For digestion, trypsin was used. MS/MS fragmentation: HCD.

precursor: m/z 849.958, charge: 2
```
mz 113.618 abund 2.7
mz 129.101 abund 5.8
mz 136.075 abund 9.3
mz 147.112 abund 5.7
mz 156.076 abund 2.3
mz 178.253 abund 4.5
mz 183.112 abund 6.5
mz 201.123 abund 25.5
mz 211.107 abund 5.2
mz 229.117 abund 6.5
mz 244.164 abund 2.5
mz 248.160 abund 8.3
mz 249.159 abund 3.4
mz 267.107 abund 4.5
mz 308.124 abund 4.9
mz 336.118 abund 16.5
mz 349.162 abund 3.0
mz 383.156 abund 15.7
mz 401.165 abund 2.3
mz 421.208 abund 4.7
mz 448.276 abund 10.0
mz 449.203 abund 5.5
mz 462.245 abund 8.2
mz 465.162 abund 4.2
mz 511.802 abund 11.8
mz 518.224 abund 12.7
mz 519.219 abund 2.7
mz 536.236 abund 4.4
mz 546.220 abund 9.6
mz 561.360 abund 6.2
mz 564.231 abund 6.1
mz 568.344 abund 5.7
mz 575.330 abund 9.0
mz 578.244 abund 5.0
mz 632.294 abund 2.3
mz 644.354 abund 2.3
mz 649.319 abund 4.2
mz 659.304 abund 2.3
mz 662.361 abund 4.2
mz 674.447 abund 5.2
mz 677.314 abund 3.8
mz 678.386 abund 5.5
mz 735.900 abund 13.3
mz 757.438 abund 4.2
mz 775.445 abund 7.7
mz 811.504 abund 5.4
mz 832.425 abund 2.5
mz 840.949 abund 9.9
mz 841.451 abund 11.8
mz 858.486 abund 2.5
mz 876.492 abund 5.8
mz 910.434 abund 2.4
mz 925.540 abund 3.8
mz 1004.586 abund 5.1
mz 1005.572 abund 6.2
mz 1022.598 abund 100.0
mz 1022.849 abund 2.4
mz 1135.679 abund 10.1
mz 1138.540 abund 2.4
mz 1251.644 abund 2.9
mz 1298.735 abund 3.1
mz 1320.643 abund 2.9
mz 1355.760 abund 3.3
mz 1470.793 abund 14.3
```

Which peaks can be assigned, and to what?
y1 147.112; y2 248.160; y4 448.276; y5 561.360; y6 674.447; y7 811.504; y8 925.540; y9 1022.598; y9 2+ 511.802; y10 1135.679; y10 2+ 568.344; y11 1298.735; y12 1355.760; y12 2+ 678.386; y13 1470.793; y13 2+ 735.900; b2 229.117; b4 401.165; b5 564.231; b6 677.314; b10 1138.540; b11 1251.644; y1-H2O 129.101; y9-H2O 1004.586; y9-NH3 1005.572; b2-H2O 211.107; b4-H2O 383.156; b5-H2O 546.220; b6-H2O 659.304; b12-H2O 1320.643; a2 201.123; a5 536.236; a6 649.319; p-H2O 2+ 840.949; p-NH3 2+ 841.451; internal N[+0.9840]GY 336.118; internal PNH 349.162; internal N[+0.9840]GYI 449.203; internal IPNH 462.245; internal PNHLI 575.330; internal PNHLIS 662.361; immonium Y 136.075

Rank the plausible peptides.
EVN[+0.9840]GYIPNHLISLTK
P(correct): 0.99
Alternatives: nothing close

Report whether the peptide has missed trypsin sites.
None.